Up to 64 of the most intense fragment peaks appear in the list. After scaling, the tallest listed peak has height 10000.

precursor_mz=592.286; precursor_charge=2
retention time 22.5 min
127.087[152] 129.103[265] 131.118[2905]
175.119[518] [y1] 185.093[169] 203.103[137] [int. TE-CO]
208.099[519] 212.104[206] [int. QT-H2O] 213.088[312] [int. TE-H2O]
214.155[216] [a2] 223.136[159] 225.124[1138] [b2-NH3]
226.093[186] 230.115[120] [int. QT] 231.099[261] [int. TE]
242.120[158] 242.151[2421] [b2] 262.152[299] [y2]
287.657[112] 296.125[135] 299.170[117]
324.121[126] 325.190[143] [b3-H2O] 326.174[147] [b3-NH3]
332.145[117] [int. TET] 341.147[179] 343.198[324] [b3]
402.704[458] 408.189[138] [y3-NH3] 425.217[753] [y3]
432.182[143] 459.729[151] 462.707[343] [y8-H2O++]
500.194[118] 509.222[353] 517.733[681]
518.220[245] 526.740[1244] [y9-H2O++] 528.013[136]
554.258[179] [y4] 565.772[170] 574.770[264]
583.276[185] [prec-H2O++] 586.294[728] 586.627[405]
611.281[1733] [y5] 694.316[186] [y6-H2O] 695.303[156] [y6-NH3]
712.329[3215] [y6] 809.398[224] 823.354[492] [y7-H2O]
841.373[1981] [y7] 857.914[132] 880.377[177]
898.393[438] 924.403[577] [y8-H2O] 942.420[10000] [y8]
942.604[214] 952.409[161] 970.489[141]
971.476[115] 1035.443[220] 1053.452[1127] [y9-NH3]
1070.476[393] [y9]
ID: LQTETGEYSR
Conf.: secure
Modified residues: none | Share of listed intensity explained: 73% | Bond coverage: 9 of 9 | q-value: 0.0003 | Source protein: Myosin-4-like (LOC110075058, A0ABM5FMB9) | Order not shown by the fragments: none

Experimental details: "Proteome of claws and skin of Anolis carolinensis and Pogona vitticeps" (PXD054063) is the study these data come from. Organisms in this study: Anolis carolinensis and Pogona vitticeps. Tissue lysed in urea/thiourea/CHAPSO/DTT at 70 °C, homogenized, reduced, alkylated, SP3 bead cleanup, trypsin/LysC digestion, SPE; nano-LC Ultimate 3000 with Orbitrap Exploris 480 and FAIMS. Conditions of this sample: material: back skin. Peptides were generated by digestion with trypsin. Spectra were acquired by HCD fragmentation; the instrument was Orbitrap Exploris 480.